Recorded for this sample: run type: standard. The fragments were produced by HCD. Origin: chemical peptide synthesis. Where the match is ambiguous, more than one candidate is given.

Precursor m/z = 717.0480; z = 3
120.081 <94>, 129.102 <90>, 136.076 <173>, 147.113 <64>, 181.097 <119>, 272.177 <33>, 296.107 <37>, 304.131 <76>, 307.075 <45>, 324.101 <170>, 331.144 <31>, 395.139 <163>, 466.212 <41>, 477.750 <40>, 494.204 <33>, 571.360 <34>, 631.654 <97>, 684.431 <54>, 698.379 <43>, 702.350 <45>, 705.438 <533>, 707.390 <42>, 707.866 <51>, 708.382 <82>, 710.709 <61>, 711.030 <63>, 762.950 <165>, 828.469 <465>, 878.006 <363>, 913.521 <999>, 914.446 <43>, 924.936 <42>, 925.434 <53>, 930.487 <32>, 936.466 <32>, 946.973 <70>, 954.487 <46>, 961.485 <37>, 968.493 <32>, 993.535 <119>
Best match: YC[Carbamidomethyl]AVMDPLRYPVLVTPVR, probable
Modifications: carbamidomethylation on C2; Calculated mass: 2148.1224 Da; Cleavages seen: 7 of 17; Residues the ladder does not order: P7-L13, V14-R18
Assigned peaks: 136.076 is Imm-Y, 296.107 is a2, 324.101 is b2, 331.144 is internal C[Carbamidomethyl]AV, 395.139 is b3, 466.212 is a4, 494.204 is b4, 571.360 is y5, 705.438 is y12²⁺, 762.950 is y13²⁺, 828.469 is y14²⁺, 878.006 is y15²⁺, 913.521 is y16²⁺, 993.535 is y17²⁺